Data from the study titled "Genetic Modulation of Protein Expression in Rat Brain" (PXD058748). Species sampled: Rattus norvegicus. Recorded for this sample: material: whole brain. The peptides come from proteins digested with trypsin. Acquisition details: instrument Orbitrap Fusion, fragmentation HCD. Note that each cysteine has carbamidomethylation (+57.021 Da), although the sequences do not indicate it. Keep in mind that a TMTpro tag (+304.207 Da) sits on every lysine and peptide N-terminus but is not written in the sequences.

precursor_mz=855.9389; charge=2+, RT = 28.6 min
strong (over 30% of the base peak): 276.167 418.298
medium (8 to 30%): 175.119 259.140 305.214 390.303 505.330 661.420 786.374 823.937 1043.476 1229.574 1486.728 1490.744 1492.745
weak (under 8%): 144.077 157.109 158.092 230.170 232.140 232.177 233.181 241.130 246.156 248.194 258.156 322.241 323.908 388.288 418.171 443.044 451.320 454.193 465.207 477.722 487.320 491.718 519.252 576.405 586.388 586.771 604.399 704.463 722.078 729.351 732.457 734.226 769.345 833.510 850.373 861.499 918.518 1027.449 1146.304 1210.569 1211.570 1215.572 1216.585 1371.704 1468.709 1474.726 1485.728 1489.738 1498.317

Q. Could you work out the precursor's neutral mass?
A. The expression (m/z − 1.00728) × 2 evaluates to 1709.863 Da.

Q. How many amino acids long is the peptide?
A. It has 14 residues.

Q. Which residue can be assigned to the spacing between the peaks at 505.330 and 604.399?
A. They sit 99.069 apart, and that matches valine (V) (residue mass 99.068).

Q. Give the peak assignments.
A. 175.119 = y1 +R; 276.167 = y2 +T; 850.373 = y8; 418.298 = b1 +I; 505.330 = b2 +S; 604.399 = b3 +V; 661.420 = b4 +G; 732.457 = b5 +A; 861.499 = b6 +E; 918.518 = b7 +G; 157.109 = y1-H2O; 158.092 = y1-NH3; 258.156 = y2-H2O; 259.140 = y2-NH3; 729.351 = y7-CH4SO; 786.374 = y8-CH4SO; 1043.476 = y11-CH4SO; 1229.574 = y13-CH4SO; 487.320 = b2-H2O; 586.388 = b3-H2O; 1371.704 = b12-CH4SO; 390.303 = a1; 576.405 = a3; 704.463 = a5; 833.510 = a6; 823.937 = precursor-CH4SO++; 305.214 = intact tag

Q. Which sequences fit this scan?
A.
#1 ISVGAEGPSM(ox)ADTR (99%)

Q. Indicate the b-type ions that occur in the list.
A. b1, b2, b3, b4, b5, b6 and b7.

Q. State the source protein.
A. 5-oxoprolinase (Oplah, P97608), residues 719 to 732.

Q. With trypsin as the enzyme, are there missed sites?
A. None.